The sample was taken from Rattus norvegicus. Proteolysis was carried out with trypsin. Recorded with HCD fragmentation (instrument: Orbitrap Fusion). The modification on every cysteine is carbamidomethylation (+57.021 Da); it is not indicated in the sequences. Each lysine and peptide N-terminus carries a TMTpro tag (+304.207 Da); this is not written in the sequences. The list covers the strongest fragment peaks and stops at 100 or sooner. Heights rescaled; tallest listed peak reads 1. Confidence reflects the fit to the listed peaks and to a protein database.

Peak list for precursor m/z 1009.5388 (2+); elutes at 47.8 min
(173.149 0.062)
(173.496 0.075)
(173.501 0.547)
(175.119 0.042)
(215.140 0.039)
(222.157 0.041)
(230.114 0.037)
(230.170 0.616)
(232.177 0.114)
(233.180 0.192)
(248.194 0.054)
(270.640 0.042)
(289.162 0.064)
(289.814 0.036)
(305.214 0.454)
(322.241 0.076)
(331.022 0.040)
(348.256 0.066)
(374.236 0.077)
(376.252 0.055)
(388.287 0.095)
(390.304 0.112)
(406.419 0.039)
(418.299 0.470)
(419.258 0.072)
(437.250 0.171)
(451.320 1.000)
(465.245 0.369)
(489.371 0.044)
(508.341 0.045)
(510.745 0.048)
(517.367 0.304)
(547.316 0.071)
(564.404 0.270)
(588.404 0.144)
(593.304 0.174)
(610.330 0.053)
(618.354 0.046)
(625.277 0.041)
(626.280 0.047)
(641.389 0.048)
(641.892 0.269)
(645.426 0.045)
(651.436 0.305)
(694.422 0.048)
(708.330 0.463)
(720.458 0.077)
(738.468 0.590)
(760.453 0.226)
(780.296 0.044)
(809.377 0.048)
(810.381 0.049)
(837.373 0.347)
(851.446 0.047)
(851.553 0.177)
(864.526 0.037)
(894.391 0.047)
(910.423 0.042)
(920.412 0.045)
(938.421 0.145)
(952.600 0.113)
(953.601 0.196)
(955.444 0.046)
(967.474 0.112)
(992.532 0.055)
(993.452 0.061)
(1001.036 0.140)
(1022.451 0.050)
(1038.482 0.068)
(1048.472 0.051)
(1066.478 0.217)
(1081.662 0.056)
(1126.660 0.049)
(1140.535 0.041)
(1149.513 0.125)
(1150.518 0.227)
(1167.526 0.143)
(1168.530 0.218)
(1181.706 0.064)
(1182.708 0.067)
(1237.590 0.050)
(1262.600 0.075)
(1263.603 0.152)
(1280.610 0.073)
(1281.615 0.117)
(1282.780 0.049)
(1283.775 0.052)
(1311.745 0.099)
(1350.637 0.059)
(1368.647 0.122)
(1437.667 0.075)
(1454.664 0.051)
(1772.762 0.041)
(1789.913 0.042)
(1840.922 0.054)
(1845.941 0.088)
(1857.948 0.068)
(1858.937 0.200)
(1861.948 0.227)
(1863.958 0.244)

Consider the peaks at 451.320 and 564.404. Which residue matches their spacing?
That is a gap of 113.084, so it matches leucine or isoleucine (L/I) (residue mass 113.084).

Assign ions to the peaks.
y1 +K at 451.320, y2 +L at 564.404, y3 +S at 651.436, y4 +S at 738.468, y5 +I at 851.553, y6 +T at 952.600, y8 +TQ at 1181.706, b1 +C at 465.245, b2 +Q at 593.304, b3 +D at 708.330, b4 +E at 837.373, b5 +T at 938.421, b6 +Q at 1066.478, b7 +T at 1167.526, b8 +I at 1280.610, b10 +SS at 1454.664, y4-18 at 720.458, b5-18 at 920.412, b6-18 at 1048.472, b7-18 at 1149.513, b8-18 at 1262.600, a1 at 437.250, a4 at 809.377, a5 at 910.423, a6 at 1038.482, TI internal at 215.140, TQ internal at 230.114, intact tag at 305.214, a4 iso1 at 810.381, y8 iso1 at 1182.708

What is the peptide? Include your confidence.
CQDETQTISSLK (almost certain)

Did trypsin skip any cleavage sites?
None were missed.

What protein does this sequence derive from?
Epidermal growth factor receptor substrate 15-like 1 (Eps15l1, A0A8I6A726), residues 470 to 481.

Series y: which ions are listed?
y1, y2, y3, y4, y5, y6 and y8.